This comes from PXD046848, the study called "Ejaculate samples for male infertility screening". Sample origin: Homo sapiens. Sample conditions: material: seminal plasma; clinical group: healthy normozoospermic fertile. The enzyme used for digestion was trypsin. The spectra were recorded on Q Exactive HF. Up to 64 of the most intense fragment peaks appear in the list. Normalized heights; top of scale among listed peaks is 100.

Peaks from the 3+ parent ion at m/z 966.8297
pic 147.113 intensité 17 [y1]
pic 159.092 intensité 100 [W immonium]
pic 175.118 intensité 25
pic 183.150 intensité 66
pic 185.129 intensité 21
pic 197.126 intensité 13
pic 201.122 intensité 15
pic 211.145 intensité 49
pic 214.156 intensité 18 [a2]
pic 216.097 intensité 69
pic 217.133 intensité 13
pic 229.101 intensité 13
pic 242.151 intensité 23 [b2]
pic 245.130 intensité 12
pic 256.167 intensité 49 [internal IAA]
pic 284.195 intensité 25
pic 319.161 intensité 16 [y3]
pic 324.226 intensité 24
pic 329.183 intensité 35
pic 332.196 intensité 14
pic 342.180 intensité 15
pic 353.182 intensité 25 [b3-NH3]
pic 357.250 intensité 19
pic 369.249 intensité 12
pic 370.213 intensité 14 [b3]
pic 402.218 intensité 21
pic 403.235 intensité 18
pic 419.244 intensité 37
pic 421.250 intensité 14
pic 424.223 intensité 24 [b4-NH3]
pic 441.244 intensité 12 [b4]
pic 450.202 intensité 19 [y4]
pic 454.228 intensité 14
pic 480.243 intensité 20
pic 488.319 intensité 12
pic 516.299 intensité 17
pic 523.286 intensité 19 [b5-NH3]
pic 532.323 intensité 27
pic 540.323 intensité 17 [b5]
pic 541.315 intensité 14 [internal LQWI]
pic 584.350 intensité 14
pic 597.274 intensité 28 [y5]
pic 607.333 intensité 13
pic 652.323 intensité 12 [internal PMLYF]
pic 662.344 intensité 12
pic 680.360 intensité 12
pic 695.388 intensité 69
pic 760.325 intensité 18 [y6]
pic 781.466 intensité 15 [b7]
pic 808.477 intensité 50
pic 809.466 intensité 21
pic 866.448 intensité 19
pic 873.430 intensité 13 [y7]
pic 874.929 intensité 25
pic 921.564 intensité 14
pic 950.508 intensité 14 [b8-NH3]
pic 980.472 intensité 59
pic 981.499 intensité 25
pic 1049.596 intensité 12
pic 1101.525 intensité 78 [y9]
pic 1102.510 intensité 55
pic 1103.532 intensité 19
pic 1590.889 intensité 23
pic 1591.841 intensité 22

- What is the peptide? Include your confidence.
  #1 QLQAVLQWIAASQFNVPMLYFMGDK 99%

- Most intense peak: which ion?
  The ion W immonium gives the peak at m/z 159.092; it corresponds to the immonium ion of tryptophan.

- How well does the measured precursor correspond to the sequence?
  The theoretical value, m/z 966.8276, yields a relative error of +2.2 ppm.

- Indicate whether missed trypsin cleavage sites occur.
  Zero.